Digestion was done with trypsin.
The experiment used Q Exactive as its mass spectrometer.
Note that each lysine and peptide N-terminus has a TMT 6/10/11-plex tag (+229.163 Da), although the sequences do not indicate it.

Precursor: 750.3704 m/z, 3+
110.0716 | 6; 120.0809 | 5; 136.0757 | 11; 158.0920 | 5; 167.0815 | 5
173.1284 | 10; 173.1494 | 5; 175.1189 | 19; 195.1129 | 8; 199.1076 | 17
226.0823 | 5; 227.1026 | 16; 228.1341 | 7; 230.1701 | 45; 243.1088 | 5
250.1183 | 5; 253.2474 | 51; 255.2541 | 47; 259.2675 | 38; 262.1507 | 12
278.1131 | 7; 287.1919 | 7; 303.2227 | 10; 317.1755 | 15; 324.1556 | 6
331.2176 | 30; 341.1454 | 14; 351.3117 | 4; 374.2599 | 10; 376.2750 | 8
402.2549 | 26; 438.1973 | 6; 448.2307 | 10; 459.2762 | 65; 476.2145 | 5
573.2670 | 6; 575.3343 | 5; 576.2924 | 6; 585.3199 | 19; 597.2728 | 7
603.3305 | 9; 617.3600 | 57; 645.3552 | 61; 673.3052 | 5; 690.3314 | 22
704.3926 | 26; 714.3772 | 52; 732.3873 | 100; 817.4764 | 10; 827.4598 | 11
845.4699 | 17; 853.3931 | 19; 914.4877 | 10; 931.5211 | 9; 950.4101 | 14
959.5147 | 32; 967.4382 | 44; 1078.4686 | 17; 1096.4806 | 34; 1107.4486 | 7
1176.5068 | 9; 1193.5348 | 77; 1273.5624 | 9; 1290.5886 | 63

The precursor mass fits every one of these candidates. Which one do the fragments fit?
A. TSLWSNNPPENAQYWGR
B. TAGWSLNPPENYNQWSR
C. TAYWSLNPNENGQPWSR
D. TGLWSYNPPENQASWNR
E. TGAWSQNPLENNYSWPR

(B)

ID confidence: 99%
Matched peaks:
| m/z | ion |
|---|---|
| 732.3873 | b5 |
| 1193.5348 | y9 |
| 459.2762 | b3 |
| 1290.5886 | y10 |
| 645.3552 | b4 |
| 617.3600 | a4 |
| 714.3772 | b5-H2O |
| 230.1701 | whole tag |
| 967.4382 | y7 |
| 1096.4806 | y8 |
| 959.5147 | b7 |
| 331.2176 | b1 |
| 402.2549 | b2 |
| 704.3926 | a5 |
| 690.3314 | y5 |
| 175.1189 | y1 |
| 853.3931 | y6 |
| 199.1076 | PE-CO internal |
| 1078.4686 | y8-H2O |
| 845.4699 | b6 |
| 227.1026 | PE internal |
| 341.1454 | PEN internal |
| 950.4101 | y7-NH3 |
| 262.1507 | y2 |
| 136.0757 | Imm-Y |
| 827.4598 | b6-H2O |
| 817.4764 | a6 |
| 374.2599 | a2 |
| 303.2227 | a1 |
| 448.2307 | y3 |
| 1176.5068 | y9-NH3 |
| 1273.5624 | y10-NH3 |
| 931.5211 | a7 |
| 195.1129 | PP internal |
| 597.2728 | y9 2+ |
| 278.1131 | NY internal |
| 228.1341 | LN internal |
| 324.1556 | PPE internal |
| 576.2924 | y4 |
| 438.1973 | NPPE internal |
| 250.1183 | NY-CO internal |
| 243.1088 | NQ internal |
| 158.0920 | y1-NH3 |
| 673.3052 | y5-NH3 |